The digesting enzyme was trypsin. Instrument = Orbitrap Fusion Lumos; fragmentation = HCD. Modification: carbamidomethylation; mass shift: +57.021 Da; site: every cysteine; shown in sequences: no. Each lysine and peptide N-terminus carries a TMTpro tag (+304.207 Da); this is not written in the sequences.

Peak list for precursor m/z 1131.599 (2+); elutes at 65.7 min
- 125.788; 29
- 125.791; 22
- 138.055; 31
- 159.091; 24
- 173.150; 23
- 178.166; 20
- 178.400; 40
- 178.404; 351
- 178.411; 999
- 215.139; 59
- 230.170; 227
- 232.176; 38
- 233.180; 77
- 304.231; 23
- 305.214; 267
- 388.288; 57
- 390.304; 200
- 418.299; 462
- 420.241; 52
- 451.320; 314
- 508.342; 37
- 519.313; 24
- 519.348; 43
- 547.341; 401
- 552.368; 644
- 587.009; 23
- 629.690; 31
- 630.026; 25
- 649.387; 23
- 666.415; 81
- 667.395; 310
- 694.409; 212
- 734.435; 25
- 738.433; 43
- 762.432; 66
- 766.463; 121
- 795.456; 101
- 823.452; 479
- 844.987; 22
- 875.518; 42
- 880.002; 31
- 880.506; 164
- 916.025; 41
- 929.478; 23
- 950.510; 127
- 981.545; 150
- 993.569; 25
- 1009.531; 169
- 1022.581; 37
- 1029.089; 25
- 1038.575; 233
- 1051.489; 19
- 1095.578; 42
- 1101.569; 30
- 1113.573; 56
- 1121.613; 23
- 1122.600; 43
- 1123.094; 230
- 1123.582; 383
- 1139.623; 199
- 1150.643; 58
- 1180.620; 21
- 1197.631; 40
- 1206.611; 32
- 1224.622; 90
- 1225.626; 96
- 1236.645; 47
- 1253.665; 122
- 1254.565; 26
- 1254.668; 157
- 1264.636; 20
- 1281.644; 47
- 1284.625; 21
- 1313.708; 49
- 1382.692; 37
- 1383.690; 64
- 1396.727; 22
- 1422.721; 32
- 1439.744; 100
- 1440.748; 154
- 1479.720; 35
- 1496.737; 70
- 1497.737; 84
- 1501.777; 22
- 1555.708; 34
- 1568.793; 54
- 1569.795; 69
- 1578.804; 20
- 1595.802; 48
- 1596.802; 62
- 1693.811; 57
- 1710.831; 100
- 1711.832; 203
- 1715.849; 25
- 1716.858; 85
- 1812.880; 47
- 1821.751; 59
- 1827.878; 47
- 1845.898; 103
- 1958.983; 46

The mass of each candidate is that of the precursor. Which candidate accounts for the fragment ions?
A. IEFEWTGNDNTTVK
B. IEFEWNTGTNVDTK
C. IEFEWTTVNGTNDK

Option B.

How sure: high
Marked peaks: 159.091 immonium W; 305.214 whole tag; 390.304 a(1); 418.299 b(1); 451.320 y(1); 519.348 a(2); 547.341 b(2); 552.368 y(2); 649.387 y(3)-18; 666.415 a(3); 667.395 y(3); 694.409 b(3); 766.463 y(4); 795.456 a(4); 823.452 b(4); 880.506 y(5); 981.545 y(6); 1009.531 b(5); 1038.575 y(7); 1095.578 a(6); 1121.613 y(8)-18; 1122.600 precursor-18^2; 1123.094 precursor-17^2; 1123.582 b(6); 1139.623 y(8); 1206.611 b(7)-18; 1224.622 b(7); 1225.626 b(7)+i; 1236.645 y(9)-17; 1253.665 y(9); 1254.668 y(9)+i; 1281.644 b(8); 1382.692 b(9); 1422.721 y(10)-17; 1439.744 y(10); 1440.748 y(10)+i; 1479.720 b(10)-17; 1496.737 b(10); 1497.737 b(10)+i; 1568.793 y(11); 1569.795 y(11)+i; 1595.802 b(11); 1596.802 b(11)+i; 1693.811 b(12)-17; 1710.831 b(12); 1711.832 b(12)+i; 1715.849 y(12); 1827.878 y(13)-17